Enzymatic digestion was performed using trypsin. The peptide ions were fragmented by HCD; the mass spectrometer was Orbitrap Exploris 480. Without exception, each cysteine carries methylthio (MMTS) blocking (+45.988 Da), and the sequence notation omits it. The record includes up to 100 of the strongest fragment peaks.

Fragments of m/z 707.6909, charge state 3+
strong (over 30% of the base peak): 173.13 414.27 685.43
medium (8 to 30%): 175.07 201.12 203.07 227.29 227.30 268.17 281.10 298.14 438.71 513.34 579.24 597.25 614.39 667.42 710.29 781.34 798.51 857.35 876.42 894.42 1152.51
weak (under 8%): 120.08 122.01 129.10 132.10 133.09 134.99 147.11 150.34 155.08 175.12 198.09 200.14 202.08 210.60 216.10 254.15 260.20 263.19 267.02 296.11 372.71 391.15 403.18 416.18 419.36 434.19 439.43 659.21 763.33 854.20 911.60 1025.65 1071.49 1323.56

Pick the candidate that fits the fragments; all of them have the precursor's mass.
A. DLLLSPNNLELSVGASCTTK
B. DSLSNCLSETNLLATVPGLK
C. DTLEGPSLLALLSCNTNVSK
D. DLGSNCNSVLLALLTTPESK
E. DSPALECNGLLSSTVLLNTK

Candidate B, DSLSNCLSETNLLATVPGLK.

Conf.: 99%
Fragment ions:
147.11,y1
260.20,y2
414.27,y4
513.34,y5
614.39,y6
685.43,y7
798.51,y8
911.60,y9
1025.65,y10
203.07,b2
403.18,b4
1323.56,b12
129.10,y1-H2O
667.42,y7-H2O
298.14,b3-H2O
175.07,a2
254.15,int VPG
268.17,int PGL